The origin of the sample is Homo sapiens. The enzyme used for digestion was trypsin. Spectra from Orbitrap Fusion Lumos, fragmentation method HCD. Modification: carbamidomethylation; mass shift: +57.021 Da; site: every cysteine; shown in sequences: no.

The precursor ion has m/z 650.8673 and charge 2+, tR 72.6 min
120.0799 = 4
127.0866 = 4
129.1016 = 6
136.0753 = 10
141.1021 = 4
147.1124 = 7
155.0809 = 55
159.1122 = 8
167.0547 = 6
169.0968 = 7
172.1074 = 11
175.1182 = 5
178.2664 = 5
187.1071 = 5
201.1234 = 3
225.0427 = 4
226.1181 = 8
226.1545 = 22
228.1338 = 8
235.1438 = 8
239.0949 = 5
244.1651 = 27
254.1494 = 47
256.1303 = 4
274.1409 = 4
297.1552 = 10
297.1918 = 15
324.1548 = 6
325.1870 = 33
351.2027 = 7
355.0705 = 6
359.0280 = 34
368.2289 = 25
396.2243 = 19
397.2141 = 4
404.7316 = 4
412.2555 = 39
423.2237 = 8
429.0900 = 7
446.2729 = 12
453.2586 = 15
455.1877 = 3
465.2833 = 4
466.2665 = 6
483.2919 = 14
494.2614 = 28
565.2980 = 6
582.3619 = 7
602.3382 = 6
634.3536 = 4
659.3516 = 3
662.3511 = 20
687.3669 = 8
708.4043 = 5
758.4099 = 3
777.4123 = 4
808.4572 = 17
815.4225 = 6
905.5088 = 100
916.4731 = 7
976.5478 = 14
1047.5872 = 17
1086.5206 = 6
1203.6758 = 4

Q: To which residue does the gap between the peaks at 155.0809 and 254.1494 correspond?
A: The residue matching the gap of 99.0685 is valine (V), residue mass 99.0684.

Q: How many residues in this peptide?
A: The peptide has 14 residues.

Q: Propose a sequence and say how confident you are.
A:
#1 PGVAAPPEVAPAPK | 0.99

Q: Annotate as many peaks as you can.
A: 127.0866: a2, 129.1016: y1-H2O, 141.1021: int AP-CO, 147.1124: y1, 155.0809: b2, 169.0968: int AP, 226.1545: a3, 228.1338: int GVA, 244.1651: y2, 254.1494: b3, 297.1918: y3-H2O, 324.1548: int PPE, 325.1870: b4, 368.2289: a5, 396.2243: b5, 404.7316: y8(2+), 412.2555: y4, 423.2237: int PPEV, 453.2586: y9(2+), 466.2665: y5-NH3, 483.2919: y5, 494.2614: int PPEVA, 565.2980: int PEVAPA, 582.3619: y6, 602.3382: y13(2+), 808.4572: y8, 905.5088: y9, 976.5478: y10, 1047.5872: y11, 1203.6758: y13

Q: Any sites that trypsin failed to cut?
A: Count: 0.